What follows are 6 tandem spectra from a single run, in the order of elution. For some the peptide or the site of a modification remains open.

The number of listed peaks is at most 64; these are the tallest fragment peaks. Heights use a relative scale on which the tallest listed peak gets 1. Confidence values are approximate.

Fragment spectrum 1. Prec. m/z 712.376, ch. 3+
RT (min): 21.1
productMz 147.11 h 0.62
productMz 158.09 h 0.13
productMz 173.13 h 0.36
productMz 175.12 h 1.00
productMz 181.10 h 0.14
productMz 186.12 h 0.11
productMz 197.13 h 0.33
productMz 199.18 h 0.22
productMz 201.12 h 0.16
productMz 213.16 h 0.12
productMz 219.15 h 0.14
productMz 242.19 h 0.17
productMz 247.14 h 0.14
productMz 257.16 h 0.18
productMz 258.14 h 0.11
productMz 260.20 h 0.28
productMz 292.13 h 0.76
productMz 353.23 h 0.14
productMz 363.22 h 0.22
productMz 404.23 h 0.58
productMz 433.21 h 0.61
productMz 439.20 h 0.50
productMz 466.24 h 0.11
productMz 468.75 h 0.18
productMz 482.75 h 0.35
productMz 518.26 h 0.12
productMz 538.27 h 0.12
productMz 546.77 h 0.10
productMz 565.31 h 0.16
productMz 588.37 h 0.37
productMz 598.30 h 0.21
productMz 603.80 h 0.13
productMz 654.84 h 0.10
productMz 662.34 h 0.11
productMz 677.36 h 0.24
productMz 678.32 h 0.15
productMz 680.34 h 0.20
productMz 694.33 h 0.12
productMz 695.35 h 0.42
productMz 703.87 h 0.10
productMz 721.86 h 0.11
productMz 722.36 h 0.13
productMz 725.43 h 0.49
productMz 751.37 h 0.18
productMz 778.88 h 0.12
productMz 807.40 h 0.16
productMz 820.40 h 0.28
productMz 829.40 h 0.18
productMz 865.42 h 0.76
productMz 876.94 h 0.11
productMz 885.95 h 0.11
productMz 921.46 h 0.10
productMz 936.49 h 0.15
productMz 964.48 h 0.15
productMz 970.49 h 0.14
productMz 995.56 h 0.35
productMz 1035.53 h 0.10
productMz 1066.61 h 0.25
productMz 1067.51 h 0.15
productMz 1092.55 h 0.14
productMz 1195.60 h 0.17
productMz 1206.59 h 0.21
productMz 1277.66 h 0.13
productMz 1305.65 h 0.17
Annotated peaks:
m/z 147.11: y1
m/z 260.20: y2
m/z 588.37: y6
m/z 725.43: y7
m/z 363.22: y7^2+
m/z 995.56: y10
m/z 242.19: y2-H2O
Assignment: (+57.02)-IMRPDDANVAGNVHGGTILK
Est. probability: 0.30
Competing matches: none of these [0.70]

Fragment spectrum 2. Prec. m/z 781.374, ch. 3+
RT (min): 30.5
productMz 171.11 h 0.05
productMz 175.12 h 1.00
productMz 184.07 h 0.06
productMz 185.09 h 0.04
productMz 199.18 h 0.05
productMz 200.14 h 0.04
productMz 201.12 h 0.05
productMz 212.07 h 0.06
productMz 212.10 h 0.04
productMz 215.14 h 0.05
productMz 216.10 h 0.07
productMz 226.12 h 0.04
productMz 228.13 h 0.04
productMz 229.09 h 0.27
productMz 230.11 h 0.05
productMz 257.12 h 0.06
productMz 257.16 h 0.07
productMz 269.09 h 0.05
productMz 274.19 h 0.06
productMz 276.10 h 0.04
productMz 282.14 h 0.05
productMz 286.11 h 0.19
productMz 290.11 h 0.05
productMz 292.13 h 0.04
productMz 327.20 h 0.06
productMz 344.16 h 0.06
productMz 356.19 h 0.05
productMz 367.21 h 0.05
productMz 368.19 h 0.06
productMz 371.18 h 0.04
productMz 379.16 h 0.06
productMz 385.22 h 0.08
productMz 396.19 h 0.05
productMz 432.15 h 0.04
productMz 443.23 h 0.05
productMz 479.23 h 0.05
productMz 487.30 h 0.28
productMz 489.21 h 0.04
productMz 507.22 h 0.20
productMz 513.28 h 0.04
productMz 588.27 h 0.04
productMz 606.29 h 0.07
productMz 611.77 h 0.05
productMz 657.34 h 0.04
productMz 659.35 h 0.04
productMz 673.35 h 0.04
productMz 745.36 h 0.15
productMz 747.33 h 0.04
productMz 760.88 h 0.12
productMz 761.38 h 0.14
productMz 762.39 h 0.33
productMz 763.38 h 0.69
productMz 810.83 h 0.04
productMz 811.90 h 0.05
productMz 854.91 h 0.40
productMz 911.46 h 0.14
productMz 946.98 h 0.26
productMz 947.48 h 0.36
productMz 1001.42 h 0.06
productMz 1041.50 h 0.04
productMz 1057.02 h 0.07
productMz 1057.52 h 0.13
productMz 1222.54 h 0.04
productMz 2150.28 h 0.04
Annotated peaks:
m/z 175.12: y1
m/z 487.30: y5
m/z 659.35: y7
m/z 760.88: y14^2+
m/z 854.91: y16^2+
m/z 911.46: y17^2+
m/z 946.98: y18^2+
m/z 1057.02: y20^2+
m/z 229.09: b2
m/z 286.11: b3
m/z 212.07: b2-NH3
m/z 269.09: b3-NH3
m/z 432.15: b4-NH3
m/z 171.11: int GI
m/z 201.12: int IS
m/z 292.13: int QY
m/z 761.38: y14^2+ iso1
m/z 947.48: y18^2+ iso1
m/z 1057.52: y20^2+ iso1
Assignment: NNGYAISTPTSEQYRGDGIAAR picked at isotope +1
Est. probability: 0.85
Competing matches: none of these [0.15]
Calculated mass: 2340.1095 Da | Matched intensity: 52%

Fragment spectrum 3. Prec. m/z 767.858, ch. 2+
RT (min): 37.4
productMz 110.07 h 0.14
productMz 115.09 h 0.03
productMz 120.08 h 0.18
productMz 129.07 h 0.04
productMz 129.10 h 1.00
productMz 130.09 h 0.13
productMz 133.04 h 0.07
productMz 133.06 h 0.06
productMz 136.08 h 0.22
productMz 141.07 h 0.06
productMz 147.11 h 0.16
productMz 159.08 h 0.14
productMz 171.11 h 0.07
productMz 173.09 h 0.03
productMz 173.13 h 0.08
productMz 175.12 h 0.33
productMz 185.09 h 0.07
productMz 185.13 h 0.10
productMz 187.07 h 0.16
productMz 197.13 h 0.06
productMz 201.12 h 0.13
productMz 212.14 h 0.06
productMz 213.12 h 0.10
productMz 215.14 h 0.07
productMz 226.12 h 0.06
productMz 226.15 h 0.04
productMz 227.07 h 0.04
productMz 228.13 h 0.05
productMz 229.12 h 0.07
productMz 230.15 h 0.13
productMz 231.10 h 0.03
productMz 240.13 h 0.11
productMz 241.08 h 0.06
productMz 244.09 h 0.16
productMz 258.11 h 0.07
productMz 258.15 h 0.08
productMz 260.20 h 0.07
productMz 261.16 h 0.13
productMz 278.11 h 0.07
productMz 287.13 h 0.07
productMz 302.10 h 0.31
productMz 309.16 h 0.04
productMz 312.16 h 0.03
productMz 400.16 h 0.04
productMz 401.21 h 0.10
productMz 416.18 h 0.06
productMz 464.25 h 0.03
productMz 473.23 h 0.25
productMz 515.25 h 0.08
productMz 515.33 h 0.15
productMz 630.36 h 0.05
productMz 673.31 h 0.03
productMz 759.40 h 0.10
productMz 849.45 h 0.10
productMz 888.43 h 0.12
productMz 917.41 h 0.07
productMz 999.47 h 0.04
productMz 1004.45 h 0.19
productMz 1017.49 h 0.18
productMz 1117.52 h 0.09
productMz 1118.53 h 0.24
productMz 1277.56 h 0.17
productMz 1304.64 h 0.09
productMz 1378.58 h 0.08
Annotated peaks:
m/z 175.12: y1
m/z 401.21: y3
m/z 917.41: y7
m/z 1004.45: y8
m/z 1277.56: y10
m/z 258.15: b2
m/z 287.13: y2-NH3
m/z 240.13: b2-H2O
m/z 400.16: b3-H2O
m/z 129.10: a1
m/z 230.15: a2
m/z 133.04: imm C(cam)
Assignment: (+57.02)-VTC(+57.02)LSC(+57.02)ELNPER
Est. probability: 0.70
Competing matches: none of these [0.30]

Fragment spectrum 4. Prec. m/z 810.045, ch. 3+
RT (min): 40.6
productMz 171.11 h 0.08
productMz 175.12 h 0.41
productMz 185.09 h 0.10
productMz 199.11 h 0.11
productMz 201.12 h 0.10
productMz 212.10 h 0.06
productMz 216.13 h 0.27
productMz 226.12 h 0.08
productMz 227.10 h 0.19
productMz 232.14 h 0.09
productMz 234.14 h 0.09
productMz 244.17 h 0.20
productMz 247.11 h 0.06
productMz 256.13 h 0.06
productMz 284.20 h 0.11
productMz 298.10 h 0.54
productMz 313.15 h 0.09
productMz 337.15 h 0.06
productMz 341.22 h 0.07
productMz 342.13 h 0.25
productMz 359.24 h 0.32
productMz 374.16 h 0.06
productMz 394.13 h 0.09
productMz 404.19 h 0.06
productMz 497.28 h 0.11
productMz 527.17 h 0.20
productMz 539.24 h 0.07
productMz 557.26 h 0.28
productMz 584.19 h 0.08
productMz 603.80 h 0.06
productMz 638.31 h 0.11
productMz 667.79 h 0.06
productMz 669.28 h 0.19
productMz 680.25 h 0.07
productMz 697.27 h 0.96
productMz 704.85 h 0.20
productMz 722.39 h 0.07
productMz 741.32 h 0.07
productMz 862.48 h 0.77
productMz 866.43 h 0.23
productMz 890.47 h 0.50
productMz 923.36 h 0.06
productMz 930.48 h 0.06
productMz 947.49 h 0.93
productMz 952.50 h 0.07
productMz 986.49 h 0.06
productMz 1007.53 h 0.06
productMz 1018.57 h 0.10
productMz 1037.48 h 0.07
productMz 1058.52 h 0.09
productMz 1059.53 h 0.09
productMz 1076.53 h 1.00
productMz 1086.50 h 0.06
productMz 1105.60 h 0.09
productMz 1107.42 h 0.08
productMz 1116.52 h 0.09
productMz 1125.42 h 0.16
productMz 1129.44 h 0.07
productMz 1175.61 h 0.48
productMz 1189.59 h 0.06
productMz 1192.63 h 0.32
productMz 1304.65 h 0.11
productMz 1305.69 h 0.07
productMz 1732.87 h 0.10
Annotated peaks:
m/z 175.12: y1
m/z 359.24: y3
m/z 722.39: y6
m/z 890.47: y8
m/z 947.49: y9
m/z 1076.53: y10
m/z 1175.61: y11
m/z 866.43: y16^2+
m/z 298.10: b2
m/z 527.17: b4
m/z 584.19: b5
m/z 697.27: b6
m/z 923.36: b8
m/z 1125.42: b10
m/z 741.32: b13^2+
m/z 1058.52: y10-H2O
m/z 394.13: b3-H2O
m/z 680.25: b6-NH3
m/z 1107.42: b10-H2O
m/z 667.79: b12-H2O^2+
m/z 669.28: a6
m/z 171.11: int GI
m/z 199.11: int PE-CO
m/z 216.13: int SK
m/z 226.12: int GPA
m/z 227.10: int PE
m/z 342.13: int PED
m/z 557.26: int PEDSK
m/z 1059.53: y10-H2O iso1
Assignment: HC(+57.02)NN(+0.98)GIPEDSKVEGPAFTDAIR
Est. probability: 0.95
Competing matches: none
Calculated mass: 2427.1125 Da | Matched intensity: 67%

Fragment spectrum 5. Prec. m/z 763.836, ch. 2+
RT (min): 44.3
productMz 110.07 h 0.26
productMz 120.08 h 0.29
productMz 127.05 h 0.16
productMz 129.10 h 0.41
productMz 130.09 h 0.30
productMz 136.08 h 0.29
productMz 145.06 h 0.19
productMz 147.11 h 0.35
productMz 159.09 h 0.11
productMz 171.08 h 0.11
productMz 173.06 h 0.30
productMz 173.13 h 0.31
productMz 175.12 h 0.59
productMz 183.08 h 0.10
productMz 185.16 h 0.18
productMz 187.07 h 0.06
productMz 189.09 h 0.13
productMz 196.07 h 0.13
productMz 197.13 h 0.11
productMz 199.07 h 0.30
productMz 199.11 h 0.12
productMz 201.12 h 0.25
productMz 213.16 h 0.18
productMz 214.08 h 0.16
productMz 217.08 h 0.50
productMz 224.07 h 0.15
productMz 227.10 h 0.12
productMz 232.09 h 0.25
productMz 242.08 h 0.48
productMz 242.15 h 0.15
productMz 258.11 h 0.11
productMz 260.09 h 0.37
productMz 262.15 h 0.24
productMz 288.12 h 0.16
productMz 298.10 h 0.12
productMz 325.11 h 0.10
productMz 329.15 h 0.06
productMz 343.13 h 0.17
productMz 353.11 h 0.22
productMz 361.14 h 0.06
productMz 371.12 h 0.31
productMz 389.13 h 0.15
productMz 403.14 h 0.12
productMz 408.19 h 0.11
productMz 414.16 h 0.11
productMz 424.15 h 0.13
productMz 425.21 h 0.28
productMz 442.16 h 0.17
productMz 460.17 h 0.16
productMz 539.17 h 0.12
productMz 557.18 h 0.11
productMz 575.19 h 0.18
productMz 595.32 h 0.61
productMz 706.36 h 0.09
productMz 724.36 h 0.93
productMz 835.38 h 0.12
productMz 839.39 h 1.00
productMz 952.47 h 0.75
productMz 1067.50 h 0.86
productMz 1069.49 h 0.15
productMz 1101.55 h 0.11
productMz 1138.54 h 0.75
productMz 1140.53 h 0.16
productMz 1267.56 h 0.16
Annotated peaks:
m/z 175.12: y1
m/z 262.15: y2
m/z 425.21: y3
m/z 595.32: y5
m/z 724.36: y6
m/z 839.39: y7
m/z 952.47: y8
m/z 1067.50: y9
m/z 1138.54: y10
m/z 173.06: b2
m/z 260.09: b3
m/z 389.13: b4
m/z 460.17: b5
m/z 575.19: b6
m/z 408.19: y3-NH3
m/z 706.36: y6-H2O
m/z 242.08: b3-H2O
m/z 371.12: b4-H2O
m/z 442.16: b5-H2O
m/z 557.18: b6-H2O
m/z 145.06: a2
m/z 232.09: a3
m/z 361.14: a4
m/z 187.07: int AD
m/z 189.09: int SE-CO
m/z 199.07: int SE-H2O
m/z 217.08: int SE
m/z 288.12: int SEA
m/z 403.14: int SEAD
m/z 136.08: imm Y
Assignment: N(+0.98)GSEADIDEGLYSR
Est. probability: 0.99
Competing matches: none
Calculated mass: 1525.6532 Da | Matched intensity: 65%

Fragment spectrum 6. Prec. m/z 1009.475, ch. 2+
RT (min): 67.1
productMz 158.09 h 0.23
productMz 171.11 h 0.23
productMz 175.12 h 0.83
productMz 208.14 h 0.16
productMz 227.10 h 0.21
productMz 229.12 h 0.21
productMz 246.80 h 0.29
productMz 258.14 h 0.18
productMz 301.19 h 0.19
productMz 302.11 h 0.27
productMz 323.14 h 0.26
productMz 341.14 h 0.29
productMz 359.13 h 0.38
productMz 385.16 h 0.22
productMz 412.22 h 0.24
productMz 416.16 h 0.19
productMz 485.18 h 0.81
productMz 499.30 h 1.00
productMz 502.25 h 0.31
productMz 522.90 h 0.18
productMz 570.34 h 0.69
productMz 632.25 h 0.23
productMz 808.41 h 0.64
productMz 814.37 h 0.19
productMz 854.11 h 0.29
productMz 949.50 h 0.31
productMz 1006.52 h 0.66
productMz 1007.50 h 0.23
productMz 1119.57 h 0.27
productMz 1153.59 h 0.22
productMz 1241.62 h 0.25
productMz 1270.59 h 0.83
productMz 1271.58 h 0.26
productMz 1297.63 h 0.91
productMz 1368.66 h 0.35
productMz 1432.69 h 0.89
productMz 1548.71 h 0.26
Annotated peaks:
m/z 175.12: y1
m/z 499.30: y5
m/z 570.34: y6
m/z 949.50: y11
m/z 1006.52: y12
m/z 1153.59: y13
m/z 1297.63: y15
m/z 1368.66: y16
m/z 302.11: b3
m/z 359.13: b4
m/z 416.16: b5
m/z 158.09: y1-NH3
m/z 485.18: b6-H2O
m/z 632.25: b7-H2O
m/z 171.11: int VA
Assignment: GN(-17.03)FGGSFAGSFGGAGGHAPGVAR
Est. probability: 0.40
Competing matches: none of these [0.60]

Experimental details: Derived from Homo sapiens. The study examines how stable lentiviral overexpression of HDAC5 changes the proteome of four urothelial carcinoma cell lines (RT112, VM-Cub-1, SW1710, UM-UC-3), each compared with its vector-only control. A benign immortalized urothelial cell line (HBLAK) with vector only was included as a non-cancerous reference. Cells lysed in urea/thiourea/CHAPS buffer, proteins stacked in acrylamide gel, in-gel trypsin digestion; label-free LC-MS on Ultimate 3000 RSLC with 2 h gradient and Q Exactive Plus, data-dependent top10; MaxQuant LFQ. Sample conditions: strain: SW1710; material: cultured cells; genotype: empty vector control; health: urothelial carcinoma; medium: DMEM GlutaMAX with 10% fetal calf serum. Enzyme used for proteolysis: trypsin. Ion dissociation was performed by HCD.